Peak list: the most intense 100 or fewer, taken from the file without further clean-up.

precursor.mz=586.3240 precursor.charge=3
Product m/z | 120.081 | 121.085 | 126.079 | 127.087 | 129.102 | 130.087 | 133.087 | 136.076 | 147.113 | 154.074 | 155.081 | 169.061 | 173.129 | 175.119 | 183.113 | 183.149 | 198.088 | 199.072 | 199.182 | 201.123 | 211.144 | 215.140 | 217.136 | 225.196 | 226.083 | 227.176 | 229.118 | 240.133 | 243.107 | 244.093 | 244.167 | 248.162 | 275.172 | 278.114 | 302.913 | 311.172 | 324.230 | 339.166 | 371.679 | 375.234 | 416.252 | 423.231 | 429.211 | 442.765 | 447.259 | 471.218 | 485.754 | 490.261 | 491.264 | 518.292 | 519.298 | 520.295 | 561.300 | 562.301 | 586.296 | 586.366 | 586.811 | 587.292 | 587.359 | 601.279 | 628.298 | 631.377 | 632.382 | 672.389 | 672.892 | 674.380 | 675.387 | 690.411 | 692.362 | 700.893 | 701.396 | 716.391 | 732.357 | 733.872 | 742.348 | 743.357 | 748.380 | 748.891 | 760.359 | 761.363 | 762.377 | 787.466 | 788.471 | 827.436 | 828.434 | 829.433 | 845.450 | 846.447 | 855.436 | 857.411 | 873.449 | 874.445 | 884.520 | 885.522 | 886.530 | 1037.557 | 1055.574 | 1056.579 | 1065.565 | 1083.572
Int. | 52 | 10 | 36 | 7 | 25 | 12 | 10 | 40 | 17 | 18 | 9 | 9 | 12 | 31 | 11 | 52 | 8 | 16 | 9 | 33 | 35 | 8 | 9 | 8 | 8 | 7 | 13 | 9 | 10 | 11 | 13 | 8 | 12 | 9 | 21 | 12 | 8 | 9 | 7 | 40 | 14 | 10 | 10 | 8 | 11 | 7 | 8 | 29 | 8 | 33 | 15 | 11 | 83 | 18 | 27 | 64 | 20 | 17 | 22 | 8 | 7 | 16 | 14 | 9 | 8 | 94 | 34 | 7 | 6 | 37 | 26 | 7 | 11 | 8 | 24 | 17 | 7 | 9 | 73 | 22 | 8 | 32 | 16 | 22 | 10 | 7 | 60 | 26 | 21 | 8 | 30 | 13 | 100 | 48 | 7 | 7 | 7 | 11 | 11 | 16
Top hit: unidentified

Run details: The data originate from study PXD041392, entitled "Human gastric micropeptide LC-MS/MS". Sample species: Homo sapiens. Sample conditions: extract: 3-10 kDa ultrafiltration fraction. Peptides were generated by digestion with trypsin. For these measurements the instrument was Orbitrap Fusion Lumos and fragmentation was done by HCD.